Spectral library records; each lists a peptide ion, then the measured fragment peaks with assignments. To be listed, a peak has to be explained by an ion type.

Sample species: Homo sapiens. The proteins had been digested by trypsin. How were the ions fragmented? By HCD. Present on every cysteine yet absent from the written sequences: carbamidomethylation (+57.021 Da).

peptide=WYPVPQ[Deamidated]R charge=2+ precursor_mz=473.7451
136.076	2	imm. Y
159.092	6	imm. W
169.134	8	int PV-28
175.120	10	y1
197.129	4	int PV
227.102	1	int PQ[Deamidated]
299.173	6	y5^2
322.156	36	a2
350.151	3	b2
384.189	10	y3-17
401.216	23	y3
500.285	4	y4
580.314	2	y5-17
597.338	100	y5
760.402	6	y6
Confidence: firm